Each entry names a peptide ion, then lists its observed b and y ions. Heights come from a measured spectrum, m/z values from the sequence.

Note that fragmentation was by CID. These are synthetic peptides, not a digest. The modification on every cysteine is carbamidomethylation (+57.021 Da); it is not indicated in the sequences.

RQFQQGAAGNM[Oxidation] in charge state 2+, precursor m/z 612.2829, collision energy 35
887.448, 100 <b8>
816.411, 99 <b7>
408.155, 68 <y4>
688.353, 45 <b5>
560.294, 42 <b4>
337.118, 39 <y3>
536.213, 37 <y6>
1058.513, 29 <b10>
664.272, 27 <y7>
432.235, 22 <b3>
529.760, 22 <b10²⁺>
944.470, 21 <b9>
792.331, 15 <y8>
280.096, 14 <y2>
745.374, 14 <b6>
479.192, 9 <y5>
939.399, 9 <y9>
285.167, 8 <b2>
408.709, 6 <b7²⁺>
444.228, 6 <b8²⁺>
472.738, 2 <b9²⁺>
373.191, 1 <b6²⁺>

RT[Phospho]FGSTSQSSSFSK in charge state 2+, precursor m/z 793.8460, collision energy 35
1249.570, 100 <y12>
338.122, 73 <b2>
730.292, 63 <b6>
642.309, 55 <y6>
1102.501, 53 <y11>
468.245, 44 <y4>
857.400, 38 <y8>
958.448, 33 <y9>
555.277, 30 <y5>
381.213, 27 <y3>
1045.480, 26 <y10>
945.383, 24 <b8>
770.368, 22 <y7>
542.212, 20 <b4>
629.244, 19 <b5>
234.145, 15 <y2>
720.793, 14 <b13²⁺>
1353.547, 13 <b12>
485.191, 8 <b3>
516.711, 8 <b9²⁺>
560.227, 8 <b10²⁺>
715.795, 8 <y13²⁺>
1032.415, 8 <b9>
1440.579, 7 <b13>
523.243, 5 <y10²⁺>
625.288, 5 <y12²⁺>
1430.583, 4 <y13>
409.166, 3 <b7²⁺>
473.195, 3 <b8²⁺>
1119.447, 3 <b10>
1206.479, 3 <b11>
429.204, 2 <y8²⁺>
677.277, 2 <b12²⁺>
817.324, 2 <b7>
385.688, 1 <y7²⁺>

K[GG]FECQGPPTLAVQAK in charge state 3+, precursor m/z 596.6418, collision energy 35
462.779, 100 <y9²⁺>
864.367, 58 <b6>
827.499, 45 <y8>
516.314, 30 <y5>
481.213, 24 <b7²⁺>
432.687, 22 <b6²⁺>
491.290, 21 <y10²⁺>
807.345, 21 <b5>
629.398, 17 <y6>
924.551, 15 <y9>
580.264, 14 <b9²⁺>
445.277, 13 <y4>
636.806, 12 <b10²⁺>
672.324, 11 <b11²⁺>
519.256, 10 <b3>
635.335, 10 <y12²⁺>
390.214, 9 <b2>
346.208, 8 <y3>
699.856, 8 <y13²⁺>
730.446, 8 <y7>
981.573, 7 <y10>
414.253, 6 <y8²⁺>
679.287, 6 <b4>
721.858, 6 <b12²⁺>
404.176, 5 <b5²⁺>
529.740, 5 <b8²⁺>
555.319, 5 <y11²⁺>
785.888, 4 <b13²⁺>
821.406, 4 <b14²⁺>
773.390, 3 <y14²⁺>
218.150, 2 <y2>
340.147, 2 <b4²⁺>
961.420, 2 <b7>
365.727, 1 <y7²⁺>

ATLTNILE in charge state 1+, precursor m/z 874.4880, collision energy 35
614.351, 100 <b6>
727.435, 63 <b7>
589.319, 9 <y5>
501.267, 8 <b5>
702.403, 8 <y6>
488.271, 4 <y4>
387.224, 2 <b4>
803.451, 1 <y7>

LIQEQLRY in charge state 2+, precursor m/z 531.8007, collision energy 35
836.426, 100 <y6>
441.264, 87 <b7²⁺>
418.717, 76 <y6²⁺>
708.367, 51 <y5>
338.182, 34 <y2>
227.175, 27 <b2>
881.520, 24 <b7>
451.266, 23 <y3>
355.234, 20 <b3>
579.325, 20 <y4>
182.081, 13 <y1>
725.419, 13 <b6>
475.259, 10 <y7²⁺>
612.335, 10 <b5>
484.277, 8 <b4>
949.510, 2 <y7>
354.687, 1 <y5²⁺>

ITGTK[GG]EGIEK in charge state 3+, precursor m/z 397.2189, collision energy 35
488.259, 100 <y8²⁺>
538.783, 97 <y9²⁺>
215.139, 18 <b2>
446.261, 16 <y4>
372.698, 13 <b6²⁺>
575.304, 9 <y5>
459.748, 8 <y7²⁺>
409.224, 5 <y6²⁺>
276.155, 4 <y2>
308.177, 3 <b5²⁺>
373.208, 3 <b4>
147.113, 2 <y1>
401.209, 2 <b7²⁺>
522.272, 2 <b9²⁺>
389.239, 1 <y3>

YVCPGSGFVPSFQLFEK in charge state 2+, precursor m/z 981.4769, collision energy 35
850.411, 100 <y15²⁺>
995.520, 78 <y8>
1539.730, 59 <b14>
967.434, 34 <b9>
770.396, 30 <y14²⁺>
423.170, 17 <b3>
1094.588, 17 <y9>
1298.587, 17 <b12>
868.366, 9 <b8>
664.276, 6 <b6>
1241.656, 6 <y10>
1385.710, 4 <y12>
536.308, 3 <y4>
1442.731, 3 <y13>
721.297, 2 <b7>
811.435, 2 <y6>
898.467, 2 <y7>
1426.646, 2 <b13>
1686.798, 2 <b15>
1699.815, 2 <y15>
1815.841, 2 <b16>
899.945, 1 <y16²⁺>
1151.519, 1 <b11>

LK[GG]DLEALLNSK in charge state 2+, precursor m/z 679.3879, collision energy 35
1002.547, 100 <y9>
622.846, 39 <y10²⁺>
645.393, 32 <y6>
887.520, 29 <y8>
461.272, 28 <y4>
774.436, 25 <y7>
897.504, 24 <b7>
1010.588, 24 <b8>
574.356, 21 <y5>
356.229, 20 <b2>
471.256, 19 <b3>
348.188, 17 <y3>
584.340, 15 <b4>
713.383, 14 <b5>
784.420, 12 <b6>
606.335, 9 <b10²⁺>
234.145, 8 <y2>
1124.631, 6 <b9>
1211.663, 6 <b10>
501.777, 4 <y9²⁺>
357.195, 3 <b5²⁺>
444.263, 3 <y8²⁺>
562.819, 2 <b9²⁺>
449.256, 1 <b7²⁺>
1244.684, 1 <y10>